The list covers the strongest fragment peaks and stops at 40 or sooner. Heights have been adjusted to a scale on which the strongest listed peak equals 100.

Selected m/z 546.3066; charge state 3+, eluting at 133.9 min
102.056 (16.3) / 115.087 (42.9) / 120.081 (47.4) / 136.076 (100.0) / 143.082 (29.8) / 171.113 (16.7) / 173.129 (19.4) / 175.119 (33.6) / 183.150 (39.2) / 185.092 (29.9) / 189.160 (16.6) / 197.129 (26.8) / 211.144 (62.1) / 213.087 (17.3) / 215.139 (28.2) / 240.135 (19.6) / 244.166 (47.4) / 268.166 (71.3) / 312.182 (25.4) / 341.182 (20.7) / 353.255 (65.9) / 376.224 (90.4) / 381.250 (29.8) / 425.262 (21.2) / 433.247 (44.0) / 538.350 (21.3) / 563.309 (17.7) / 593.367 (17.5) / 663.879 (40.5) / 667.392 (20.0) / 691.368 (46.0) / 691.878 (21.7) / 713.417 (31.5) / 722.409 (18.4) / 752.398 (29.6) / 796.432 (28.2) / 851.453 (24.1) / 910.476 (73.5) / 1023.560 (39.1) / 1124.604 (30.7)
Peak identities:
y1 +R	175.119
y2 +H	312.182
y3 +L	425.262
y4 +L	538.350
y5 +E	667.392
y6 +E	796.432
y7 +N	910.476
y8 +L	1023.560
y9 +T	1124.604
b2 +AA	143.082
a2	115.087
immonium E	102.056
Shortlist:
1. AAIGSLTLNEELLHR | 99%
Mass error: +2.2 ppm
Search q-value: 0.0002
Specificity: one end was not made by the enzyme

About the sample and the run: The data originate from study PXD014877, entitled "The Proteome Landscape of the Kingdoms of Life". Recorded for this sample: organism: Gallus gallus; fraction: high-pH fraction 7. Protein digestion was performed with trypsin. These are HCD spectra acquired on Q Exactive.